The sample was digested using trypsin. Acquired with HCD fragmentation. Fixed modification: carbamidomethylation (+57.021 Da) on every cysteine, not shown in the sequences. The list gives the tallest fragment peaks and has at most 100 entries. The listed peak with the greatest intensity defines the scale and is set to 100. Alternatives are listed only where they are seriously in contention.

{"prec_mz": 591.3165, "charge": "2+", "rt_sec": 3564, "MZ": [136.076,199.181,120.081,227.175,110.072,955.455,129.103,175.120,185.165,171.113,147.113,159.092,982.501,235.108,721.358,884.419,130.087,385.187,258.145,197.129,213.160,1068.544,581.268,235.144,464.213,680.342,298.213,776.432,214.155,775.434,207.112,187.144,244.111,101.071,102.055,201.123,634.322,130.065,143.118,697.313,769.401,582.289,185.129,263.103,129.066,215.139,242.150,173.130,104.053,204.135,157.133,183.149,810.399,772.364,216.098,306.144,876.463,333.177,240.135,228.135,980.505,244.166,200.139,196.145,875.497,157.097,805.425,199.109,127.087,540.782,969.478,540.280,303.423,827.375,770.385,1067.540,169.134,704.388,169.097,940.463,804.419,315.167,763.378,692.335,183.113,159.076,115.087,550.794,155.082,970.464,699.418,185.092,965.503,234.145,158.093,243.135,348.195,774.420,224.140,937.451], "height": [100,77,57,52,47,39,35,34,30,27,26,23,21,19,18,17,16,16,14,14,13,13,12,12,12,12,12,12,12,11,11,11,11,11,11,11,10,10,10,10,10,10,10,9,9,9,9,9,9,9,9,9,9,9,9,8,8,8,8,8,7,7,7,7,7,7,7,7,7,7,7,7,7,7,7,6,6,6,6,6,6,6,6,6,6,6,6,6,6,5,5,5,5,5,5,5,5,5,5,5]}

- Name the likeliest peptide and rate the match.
  - ILAYSGLMEGK | very high, 99%

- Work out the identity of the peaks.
  102.06  imm. E
104.05  imm. M
129.10  y1-H2O
130.09  y1-NH3
136.08  imm. Y
147.11  y1
199.18  a2
204.14  y2
227.18  b2
240.14  int(SGL-H2O)
258.15  int(SGL)
298.21  b3
315.17  y3-H2O
333.18  y3
464.21  y4
634.32  y6
721.36  y7
884.42  y8
937.45  y9-H2O
955.46  y9
1068.54  y10

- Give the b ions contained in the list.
  b2 and b3.

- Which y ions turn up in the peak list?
  y1, y2, y3, y4, y6, y7, y8, y9 and y10.

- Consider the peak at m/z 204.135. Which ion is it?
  That peak, m/z 204.135, is y2: the last 2 residues (GK), charge 1+.